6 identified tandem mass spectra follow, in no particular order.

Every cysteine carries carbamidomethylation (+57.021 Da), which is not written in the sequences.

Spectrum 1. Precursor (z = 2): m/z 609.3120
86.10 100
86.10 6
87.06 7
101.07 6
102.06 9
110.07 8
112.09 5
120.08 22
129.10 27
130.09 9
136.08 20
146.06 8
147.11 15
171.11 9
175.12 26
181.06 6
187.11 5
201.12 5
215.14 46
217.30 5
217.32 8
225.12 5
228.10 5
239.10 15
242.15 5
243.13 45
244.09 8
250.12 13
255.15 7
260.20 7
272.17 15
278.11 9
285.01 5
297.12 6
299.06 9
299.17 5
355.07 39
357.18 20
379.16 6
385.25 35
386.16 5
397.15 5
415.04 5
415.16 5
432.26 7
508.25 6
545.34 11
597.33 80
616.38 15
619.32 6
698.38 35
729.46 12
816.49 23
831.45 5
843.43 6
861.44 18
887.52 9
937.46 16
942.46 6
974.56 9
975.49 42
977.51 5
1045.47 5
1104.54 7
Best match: IENYTPDLPR
Match confidence: 99%
Other contenders: none in contention
PTMs: none
Chemical formula: C54H84N14O18
Calculated monoisotopic mass: 1216.6088 Da
Precursor error: +0.5 ppm
Matched peaks: 175.12 y1, 272.17 y2, 385.25 y3, 597.33 y5, 299.17 y5^2, 698.38 y6, 861.44 y7, 975.49 y8, 1104.54 y9, 243.13 b2, 357.18 b3, 255.15 y2-17, 843.43 y7-18, 225.12 b2-18, 215.14 a2, 244.09 EN internal, 250.12 NY-28 internal, 278.11 NY internal, 379.16 NYT internal, 86.10 immonium L/I, 87.06 immonium N, 102.06 immonium E, 112.09 immonium R-17, 136.08 immonium Y

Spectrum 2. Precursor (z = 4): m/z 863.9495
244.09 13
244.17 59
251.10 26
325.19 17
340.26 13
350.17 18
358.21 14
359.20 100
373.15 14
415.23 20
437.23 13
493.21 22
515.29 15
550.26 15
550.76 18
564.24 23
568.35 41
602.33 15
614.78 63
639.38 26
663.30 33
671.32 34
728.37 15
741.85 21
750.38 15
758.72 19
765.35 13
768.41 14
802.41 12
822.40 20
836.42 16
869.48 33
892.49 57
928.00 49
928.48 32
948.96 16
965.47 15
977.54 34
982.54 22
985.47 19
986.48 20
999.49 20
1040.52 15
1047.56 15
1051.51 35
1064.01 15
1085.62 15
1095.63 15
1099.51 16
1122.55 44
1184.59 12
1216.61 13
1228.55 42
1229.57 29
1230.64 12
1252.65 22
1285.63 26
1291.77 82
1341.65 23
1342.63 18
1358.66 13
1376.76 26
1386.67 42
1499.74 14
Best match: IWHHTFYNELRVAPEEHPTLLTEAPLNPK
Match confidence: 90%
Other contenders: none in contention
PTMs: none
Chemical formula: C160H238N42O44
Calculated monoisotopic mass: 3451.7677 Da
Precursor error: +0.3 ppm
Matched peaks: 244.17 y2, 358.21 y3, 568.35 y5, 639.38 y6, 768.41 y7, 869.48 y8, 1095.63 y10, 437.23 b3, 822.40 b6, 985.47 b7, 1099.51 b8, 550.26 b8^2, 1228.55 b9, 614.78 b9^2, 1341.65 b10, 671.32 b10^2, 836.42 y15-17^2, 1047.56 y19-18^2, 325.19 PLN internal, 493.21 PEEH internal, 550.76 b8^2 13C, 986.48 b7 13C

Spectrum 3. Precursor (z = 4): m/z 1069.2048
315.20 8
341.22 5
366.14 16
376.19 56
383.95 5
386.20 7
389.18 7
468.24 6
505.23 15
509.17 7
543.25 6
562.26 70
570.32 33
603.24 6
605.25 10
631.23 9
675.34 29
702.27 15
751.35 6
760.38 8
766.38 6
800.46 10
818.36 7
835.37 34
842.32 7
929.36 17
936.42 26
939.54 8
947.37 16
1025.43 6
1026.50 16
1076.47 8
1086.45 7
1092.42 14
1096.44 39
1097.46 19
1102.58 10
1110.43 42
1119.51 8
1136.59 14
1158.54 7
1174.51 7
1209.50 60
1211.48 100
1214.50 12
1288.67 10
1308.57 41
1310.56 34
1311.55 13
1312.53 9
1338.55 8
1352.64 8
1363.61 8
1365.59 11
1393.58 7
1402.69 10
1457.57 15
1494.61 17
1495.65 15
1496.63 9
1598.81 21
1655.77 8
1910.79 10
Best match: CFDHAAGTSYVVGETWEKPYQGWM[+15.9949]M[+15.9949]VDCTCLGEGSGR
Match confidence: 98%
Other contenders: none in contention
PTMs: oxidation on M24 and oxidation on M25
Chemical formula: C182H265N49O61S5
Calculated monoisotopic mass: 4272.7744 Da
Precursor error: +3.7 ppm
Matched peaks: 376.19 y4, 505.23 y5, 562.26 y6, 675.34 y7, 835.37 y8, 936.42 y9, 1096.44 y10, 1211.48 y11, 1310.56 y12, 1457.57 y13, 631.23 b5, 702.27 b6, 947.37 b9, 1110.43 b10, 1209.50 b11, 605.25 b11^2, 1308.57 b12, 1365.59 b13, 1494.61 b14, 1910.79 b17, 818.36 y8-17, 1393.58 y13-64, 842.32 b8-18, 929.36 b9-18, 1092.42 b10-18, 389.18 PYQ internal, 509.17 M[+15.9949]M[+15.9949]VD internal

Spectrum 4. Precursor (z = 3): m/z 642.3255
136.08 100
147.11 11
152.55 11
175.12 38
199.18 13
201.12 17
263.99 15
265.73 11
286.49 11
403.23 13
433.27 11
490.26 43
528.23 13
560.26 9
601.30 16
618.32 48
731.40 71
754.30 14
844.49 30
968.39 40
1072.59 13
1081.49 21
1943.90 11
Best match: NPNDPDTVDIILQSLDR
Match confidence: 99%
Other contenders: none in contention
PTMs: none
Chemical formula: C81H133N23O31
Calculated monoisotopic mass: 1923.9538 Da
Precursor error: +0.5 ppm
Matched peaks: 175.12 y1, 403.23 y3, 490.26 y4, 618.32 y5, 731.40 y6, 844.49 y7, 1072.59 y9, 754.30 b7, 968.39 b9, 1081.49 b10, 601.30 y5-17, 201.12 TV internal, 528.23 PDTVD internal

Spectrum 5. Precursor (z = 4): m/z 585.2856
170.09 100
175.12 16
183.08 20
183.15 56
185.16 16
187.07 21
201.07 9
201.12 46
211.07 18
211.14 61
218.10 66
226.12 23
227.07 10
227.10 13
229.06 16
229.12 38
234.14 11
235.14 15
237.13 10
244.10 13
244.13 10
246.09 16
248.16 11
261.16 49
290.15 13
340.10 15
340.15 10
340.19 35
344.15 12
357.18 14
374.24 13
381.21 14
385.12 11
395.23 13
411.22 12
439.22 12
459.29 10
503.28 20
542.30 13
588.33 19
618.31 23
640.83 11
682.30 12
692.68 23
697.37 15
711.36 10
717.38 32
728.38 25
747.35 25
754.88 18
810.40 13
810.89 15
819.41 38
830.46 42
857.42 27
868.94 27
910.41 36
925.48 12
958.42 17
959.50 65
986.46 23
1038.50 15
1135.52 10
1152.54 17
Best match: NMQDLVEDLKNKYEDEINK
Match confidence: 99%
Other contenders: none in contention
PTMs: none
Chemical formula: C99H160N26O37S
Calculated monoisotopic mass: 2337.1158 Da
Precursor error: -1.1 ppm
Matched peaks: 261.16 y2, 374.24 y3, 503.28 y4, 618.31 y5, 747.35 y6, 910.41 y7, 1038.50 y8, 1152.54 y9, 640.83 y10^2, 697.37 y11^2, 754.88 y12^2, 819.41 y13^2, 868.94 y14^2, 925.48 y15^2, 246.09 b2, 244.13 y2-17, 1135.52 y9-17, 810.40 y13-18^2, 810.89 y13-17^2, 229.06 b2-17, 218.10 a2, 344.15 VED internal, 357.18 QDL internal

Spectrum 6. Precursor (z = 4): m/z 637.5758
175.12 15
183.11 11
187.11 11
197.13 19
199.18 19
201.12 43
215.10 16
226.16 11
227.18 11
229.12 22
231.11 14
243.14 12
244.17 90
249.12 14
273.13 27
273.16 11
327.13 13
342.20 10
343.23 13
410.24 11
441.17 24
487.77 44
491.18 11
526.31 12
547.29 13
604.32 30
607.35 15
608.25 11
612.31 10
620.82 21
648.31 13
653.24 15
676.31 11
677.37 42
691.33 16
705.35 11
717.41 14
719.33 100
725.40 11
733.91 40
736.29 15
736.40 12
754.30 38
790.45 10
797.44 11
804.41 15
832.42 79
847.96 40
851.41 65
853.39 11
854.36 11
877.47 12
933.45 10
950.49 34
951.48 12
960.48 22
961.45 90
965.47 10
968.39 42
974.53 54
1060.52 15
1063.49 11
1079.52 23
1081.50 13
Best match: NPNDPDTVDIILQSLDRDHNKK
Match confidence: 90%
Other contenders: none in contention
PTMs: none
Chemical formula: C107H175N33O39
Calculated monoisotopic mass: 2546.2725 Da
Precursor error: +0.6 ppm
Matched peaks: 526.31 y4, 797.44 y6, 620.82 y10^2, 677.37 y11^2, 733.91 y12^2, 790.45 y13^2, 847.96 y14^2, 441.17 b4, 653.24 b6, 754.30 b7, 968.39 b9, 612.31 y10-17^2, 725.40 y12-17^2, 736.29 b7-18, 327.13 PND internal, 342.20 DII internal

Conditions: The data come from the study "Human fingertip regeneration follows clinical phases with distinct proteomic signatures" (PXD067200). organism=Homo sapiens. Protease used: trypsin. Acquired on Q Exactive HF.